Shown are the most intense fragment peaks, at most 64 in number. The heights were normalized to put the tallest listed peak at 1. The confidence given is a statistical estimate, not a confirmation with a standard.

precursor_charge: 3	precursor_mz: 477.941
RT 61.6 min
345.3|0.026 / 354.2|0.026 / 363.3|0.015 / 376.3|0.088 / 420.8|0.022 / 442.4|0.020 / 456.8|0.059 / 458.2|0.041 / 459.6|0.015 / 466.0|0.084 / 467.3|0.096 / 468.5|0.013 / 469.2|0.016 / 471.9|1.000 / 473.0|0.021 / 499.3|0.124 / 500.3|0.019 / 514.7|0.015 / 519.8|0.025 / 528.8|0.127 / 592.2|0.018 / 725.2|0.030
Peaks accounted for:
345.3: y4-H2O²⁺
376.3: y1
420.8: b6²⁺
458.2: y6-H2O²⁺
467.3: y6²⁺
471.9: precursor-H2O³⁺
499.3: b3
500.3: b3 M+1
519.8: b8-H2O²⁺
528.8: b8²⁺
725.2: b5
Peptide call: [TMT6plex]-GLVPEDDTK[TMT6plex] 99%
PTMs: a TMT 6/10/11-plex tag on the N-terminus and a TMT 6/10/11-plex tag on K9; Bonds covered: 4 of 8; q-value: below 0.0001; Order taken from the database: G1-V3, P4-E5, D7-T8

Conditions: The sample was prepared from Mus musculus. Digestion of the proteins employed trypsin. Spectra were acquired by CID fragmentation. Fragment tolerance: 0.5 m/z.